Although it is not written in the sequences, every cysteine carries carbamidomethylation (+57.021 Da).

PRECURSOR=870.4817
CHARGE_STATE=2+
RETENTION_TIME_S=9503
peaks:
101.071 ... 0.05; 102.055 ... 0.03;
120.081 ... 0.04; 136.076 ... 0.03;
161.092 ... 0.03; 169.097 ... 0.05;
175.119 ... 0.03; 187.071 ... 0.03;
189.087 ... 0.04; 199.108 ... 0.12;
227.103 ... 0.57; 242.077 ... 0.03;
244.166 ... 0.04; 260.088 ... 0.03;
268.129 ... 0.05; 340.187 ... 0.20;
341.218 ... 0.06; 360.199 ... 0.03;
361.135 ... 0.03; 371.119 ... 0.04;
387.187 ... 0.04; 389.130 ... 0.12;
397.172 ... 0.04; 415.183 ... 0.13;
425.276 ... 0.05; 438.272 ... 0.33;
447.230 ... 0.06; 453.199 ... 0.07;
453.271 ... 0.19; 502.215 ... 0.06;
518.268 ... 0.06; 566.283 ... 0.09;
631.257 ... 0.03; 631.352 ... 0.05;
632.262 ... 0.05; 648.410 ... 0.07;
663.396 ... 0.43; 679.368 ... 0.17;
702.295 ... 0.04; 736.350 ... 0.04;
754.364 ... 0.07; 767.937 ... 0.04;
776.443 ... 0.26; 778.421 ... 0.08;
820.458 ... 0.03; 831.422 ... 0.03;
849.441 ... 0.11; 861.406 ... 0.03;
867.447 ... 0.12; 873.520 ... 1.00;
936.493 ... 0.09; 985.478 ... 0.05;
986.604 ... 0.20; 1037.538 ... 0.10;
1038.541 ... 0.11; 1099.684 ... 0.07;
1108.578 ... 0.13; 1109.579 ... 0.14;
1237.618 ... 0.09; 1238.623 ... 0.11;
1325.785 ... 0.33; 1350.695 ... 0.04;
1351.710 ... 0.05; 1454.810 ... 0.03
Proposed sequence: TSPEPELLPGAPLPPPK [99%]
PTMs: none
Molecular formula: C81H130N18O24
Theoretical neutral mass: 1738.9505 Da
Precursor error: -1.0 ppm
Backbone bonds with an ion: 9 of 16
From protein: Eukaryotic translation initiation factor 3 subunit G (EIF3G, O75821)
Observed mass: 1738.949 Da
Residues whose order the peaks leave open: T1-S2, P3-E4, P5-E6, P9-A11, P12-L13, P16-K17
Peak labels: 244.166 y2 +PK | 341.218 y3 +P | 438.272 y4 +P | 648.410 y6 +PL | 873.520 y9 +PGA | 986.604 y10 +L | 1099.684 y11 +L | 1325.785 y13 +PE | 663.396 y13++ | 776.443 y15++ +PE | 189.087 b2 +TS | 415.183 b4 +PE | 754.364 b7 +PEL | 867.447 b8 +L | 767.937 y15-NH3++ | 268.129 b3-H2O | 397.172 b4-H2O | 736.350 b7-H2O | 849.441 b8-H2O | 161.092 a2 | 387.187 a4 | 169.097 internal AP | 199.108 internal PE-CO | 227.103 internal PE | 340.187 internal PEL | 453.199 internal PEPE | 453.271 internal PELL | 566.283 internal PEPEL | 679.368 internal PEPELL | 102.055 immonium E

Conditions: Source organism: Homo sapiens. Sample conditions: material: cells; strain: 143B.TK- and its rho0 derivative (mixed); method: SILAC labelling, Q Exactive; silac mix: rho0 cells versus parental 143B.TK- cells. Precursors were fragmented using HCD.